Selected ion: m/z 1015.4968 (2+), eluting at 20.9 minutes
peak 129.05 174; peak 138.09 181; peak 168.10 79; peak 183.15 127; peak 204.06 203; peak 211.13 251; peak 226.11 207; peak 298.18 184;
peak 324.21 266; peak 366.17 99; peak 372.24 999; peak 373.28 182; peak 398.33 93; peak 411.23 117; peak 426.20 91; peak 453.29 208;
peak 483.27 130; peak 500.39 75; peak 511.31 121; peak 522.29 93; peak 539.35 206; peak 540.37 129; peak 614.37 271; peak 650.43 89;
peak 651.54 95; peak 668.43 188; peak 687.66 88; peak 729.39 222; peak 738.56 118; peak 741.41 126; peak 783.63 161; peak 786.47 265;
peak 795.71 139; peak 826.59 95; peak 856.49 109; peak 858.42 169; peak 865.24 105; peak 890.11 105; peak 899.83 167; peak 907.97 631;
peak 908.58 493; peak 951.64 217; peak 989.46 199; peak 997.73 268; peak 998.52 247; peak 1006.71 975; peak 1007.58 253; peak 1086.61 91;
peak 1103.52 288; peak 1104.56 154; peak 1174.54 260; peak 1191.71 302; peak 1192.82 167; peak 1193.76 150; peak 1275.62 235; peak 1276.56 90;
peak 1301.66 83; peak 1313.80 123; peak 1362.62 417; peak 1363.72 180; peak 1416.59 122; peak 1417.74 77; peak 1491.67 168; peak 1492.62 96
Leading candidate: KSPLIESTANMEN[+0.9840]NQPQK [95%]
Formula: C84H140N24O32S
Share of listed intensity explained: 58%
Protein: Protein phosphatase 1 regulatory subunit 12A (Ppp1r12a, Q9DBR7)
Location: 298-315
Species: Mus musculus
Neutral mass: 2028.979 Da
Order not fixed by the main ion series: P3-L4, P16-K18
Identified fragments:
372.24 → y3
500.39 → y4
614.37 → y5
729.39 → y6
858.42 → y7
989.46 → y8
1103.52 → y9
1174.54 → y10
1275.62 → y11
1362.62 → y12
1491.67 → y13
907.97 → y16²⁺
951.64 → y17²⁺
426.20 → b4
539.35 → b5
668.43 → b6
856.49 → b8
1301.66 → b12
1416.59 → b13
129.05 → y1-H2O
483.27 → y4-NH3
522.29 → b5-NH3
650.43 → b6-H2O
398.33 → a4
511.31 → a5
651.54 → b12²⁺ or b6-NH3
1006.71 → prec-H2O²⁺
373.28 → y3 iso1
1104.56 → y9 iso1
1276.56 → y11 iso1
1363.72 → y12 iso1
1417.74 → b13 iso1
1492.62 → y13 iso1

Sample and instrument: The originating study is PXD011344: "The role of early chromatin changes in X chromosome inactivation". Organism: Mus musculus. Experimental condition: strain: TX1072 female embryonic stem cell line or derived clone; material: embryonic stem cell nuclear extract; extract: anti-FLAG immunoprecipitation, on-bead digest. Enzyme used for proteolysis: trypsin. Fragmentation by HCD; spectra measured on Orbitrap Fusion. Expect fragment mass errors of up to 0.5 m/z.